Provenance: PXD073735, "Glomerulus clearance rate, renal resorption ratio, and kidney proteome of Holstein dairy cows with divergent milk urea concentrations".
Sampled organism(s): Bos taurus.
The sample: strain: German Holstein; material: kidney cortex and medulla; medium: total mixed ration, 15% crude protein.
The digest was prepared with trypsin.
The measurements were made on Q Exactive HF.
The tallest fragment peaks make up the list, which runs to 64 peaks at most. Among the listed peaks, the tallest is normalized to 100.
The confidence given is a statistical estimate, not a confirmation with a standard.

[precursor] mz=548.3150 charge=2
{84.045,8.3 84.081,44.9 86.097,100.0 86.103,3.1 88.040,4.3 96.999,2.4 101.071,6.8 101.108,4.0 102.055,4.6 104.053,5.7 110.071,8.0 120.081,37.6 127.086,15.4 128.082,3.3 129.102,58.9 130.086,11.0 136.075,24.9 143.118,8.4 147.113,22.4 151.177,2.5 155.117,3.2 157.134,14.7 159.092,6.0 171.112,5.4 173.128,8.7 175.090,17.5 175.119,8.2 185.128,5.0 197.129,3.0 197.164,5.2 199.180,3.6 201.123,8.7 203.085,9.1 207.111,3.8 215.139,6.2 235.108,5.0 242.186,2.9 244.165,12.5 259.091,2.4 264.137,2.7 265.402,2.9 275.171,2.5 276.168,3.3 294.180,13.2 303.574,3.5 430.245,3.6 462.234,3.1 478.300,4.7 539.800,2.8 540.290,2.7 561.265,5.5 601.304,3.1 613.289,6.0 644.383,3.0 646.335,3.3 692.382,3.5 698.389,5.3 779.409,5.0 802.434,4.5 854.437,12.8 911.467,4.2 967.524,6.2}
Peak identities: 147.113 is y1+, 294.180 is y2+, 478.300 is y4+, 854.437 is y7+, 967.524 is y8+, 242.186 is b2+, 802.434 is b7+, 129.102 is y1-H2O+, 130.086 is y1-NH3+, 276.168 is y2-H2O+, 601.304 is b5-NH3+, 101.108 is a1+, 539.800 is precursor-NH3++, 84.081 is imm K-NH3, 86.097 is imm L/I, 88.040 is imm D, 120.081 is imm F
Peptide call: KINFDALFK [firm]
Chemical formula: C53H82N12O13 | Calculated mass: 1094.6124 Da | Precursor error: +2.8 ppm | Share of listed intensity explained: 55% | Bond coverage: 5 of 8 | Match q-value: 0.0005 | Protein: Bax inhibitor 1 (TMBIM6, Q0V882) | Species: Bos taurus | Measured neutral mass: 1094.615 Da